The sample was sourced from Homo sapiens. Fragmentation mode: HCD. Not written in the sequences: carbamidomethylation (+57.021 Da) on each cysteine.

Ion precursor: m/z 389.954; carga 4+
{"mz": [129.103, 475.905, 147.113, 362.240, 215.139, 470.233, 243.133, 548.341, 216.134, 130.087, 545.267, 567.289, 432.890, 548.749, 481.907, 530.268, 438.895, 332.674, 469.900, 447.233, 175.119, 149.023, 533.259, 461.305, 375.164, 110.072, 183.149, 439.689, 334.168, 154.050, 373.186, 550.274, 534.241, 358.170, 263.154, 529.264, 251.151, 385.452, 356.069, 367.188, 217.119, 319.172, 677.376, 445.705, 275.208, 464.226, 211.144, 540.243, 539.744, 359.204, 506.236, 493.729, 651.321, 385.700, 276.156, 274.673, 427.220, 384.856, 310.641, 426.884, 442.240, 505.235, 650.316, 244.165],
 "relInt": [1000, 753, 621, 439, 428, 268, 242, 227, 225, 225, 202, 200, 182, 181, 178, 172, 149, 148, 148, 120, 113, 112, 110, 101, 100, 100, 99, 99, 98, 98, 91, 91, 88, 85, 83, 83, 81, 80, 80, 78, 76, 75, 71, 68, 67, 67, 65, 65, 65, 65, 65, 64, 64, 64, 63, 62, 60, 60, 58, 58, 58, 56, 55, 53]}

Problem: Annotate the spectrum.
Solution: 110.072 immonium H | 129.103 y1-H2O+ | 130.087 y1-NH3+ | 147.113 y1+ | 215.139 a2+ | 243.133 b2+ | 274.673 y5++ | 275.208 y2+ | 319.172 b5++ | 362.240 y3+ | 367.188 b6-H2O++ | 385.452 precursor-H2O++++ | 385.700 precursor-NH3++++ | 438.895 y11+++ | 461.305 y4+ | 481.907 y12+++ | 505.235 b8++ | 529.264 y9++ | 539.744 b9-H2O++ | 540.243 b9-NH3++ | 548.341 y5+ | 548.749 b9++ | 677.376 y6+

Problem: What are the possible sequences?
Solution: LEEKHNEESVSKK (99%)

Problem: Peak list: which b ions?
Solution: b2, b5, b8 and b9.